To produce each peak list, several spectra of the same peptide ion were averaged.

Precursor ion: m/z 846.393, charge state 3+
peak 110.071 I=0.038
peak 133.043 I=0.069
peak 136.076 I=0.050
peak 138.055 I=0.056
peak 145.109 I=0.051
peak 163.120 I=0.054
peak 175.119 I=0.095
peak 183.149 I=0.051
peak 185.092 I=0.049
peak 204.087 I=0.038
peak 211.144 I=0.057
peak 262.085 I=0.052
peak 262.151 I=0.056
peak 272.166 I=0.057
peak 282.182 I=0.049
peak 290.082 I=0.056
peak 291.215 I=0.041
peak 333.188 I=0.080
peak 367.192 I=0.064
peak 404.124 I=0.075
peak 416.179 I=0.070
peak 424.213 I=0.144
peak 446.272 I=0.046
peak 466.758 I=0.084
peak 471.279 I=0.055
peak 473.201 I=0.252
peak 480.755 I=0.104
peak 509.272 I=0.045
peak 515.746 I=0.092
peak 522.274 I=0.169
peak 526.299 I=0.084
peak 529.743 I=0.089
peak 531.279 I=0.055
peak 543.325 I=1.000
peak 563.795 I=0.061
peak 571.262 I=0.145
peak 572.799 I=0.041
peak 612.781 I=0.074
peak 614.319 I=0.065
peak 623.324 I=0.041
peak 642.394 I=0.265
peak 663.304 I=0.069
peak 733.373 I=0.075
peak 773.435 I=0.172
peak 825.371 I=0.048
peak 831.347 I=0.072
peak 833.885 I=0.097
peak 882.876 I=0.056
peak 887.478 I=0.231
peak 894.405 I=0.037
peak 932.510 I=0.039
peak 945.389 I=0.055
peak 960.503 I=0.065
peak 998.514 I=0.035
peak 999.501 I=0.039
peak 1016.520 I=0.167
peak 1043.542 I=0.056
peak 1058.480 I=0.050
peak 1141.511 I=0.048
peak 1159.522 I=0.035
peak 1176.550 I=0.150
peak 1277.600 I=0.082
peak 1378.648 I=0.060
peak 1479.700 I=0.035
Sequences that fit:
* (+144.10)-TRS(+79.97)FDNLTTTC(+57.02)ENMVPLASR (moderate)
* (+144.10)-T(+79.97)RSFDNLTTTC(+57.02)ENMVPLASR (very weak)
The fragments leave the site open.
Protein: Phosphatidylinositol-3,5-bisphosphate 3-phosphatase MTMR3 (Mtmr3, Q8K296)
Annotated peaks, taking the likeliest candidate: 175.119 = y1, 262.151 = y2, 333.188 = y3, 446.272 = y4, 543.325 = y5, 272.166 = y5++, 642.394 = y6, 773.435 = y7, 887.478 = y8, 1016.520 = y9, 1176.550 = y10, 1277.600 = y11, 1378.648 = y12, 1479.700 = y13, 831.347 = b5, 416.179 = b5++, 945.389 = b6, 473.201 = b6++, 1058.480 = b7, 529.743 = b7++, 1159.522 = b8, 882.876 = b13++, 526.299 = y5-NH3, 998.514 = y9-H2O, 999.501 = y9-NH3, 471.279 = b3-H3PO4, 733.373 = b5-H3PO4, 367.192 = b5-H3PO4++, 424.213 = b6-H3PO4++, 960.503 = b7-H3PO4, 480.755 = b7-H3PO4++, 1141.511 = b8-H2O, 531.279 = b8-H3PO4++, 571.262 = b8-H2O++, 833.885 = b13-H3PO4++, 183.149 = int(PL-CO), 211.144 = int(PL), 262.085 = int(TC(+57.02)), 282.182 = int(PLA), 290.082 = int(C(+57.02)E), 404.124 = int(C(+57.02)EN), 133.043 = imm(C(cam)), 145.109 = whole tag

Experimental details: The biological source of the sample is Mus musculus. The experiment used HCD for fragmentation.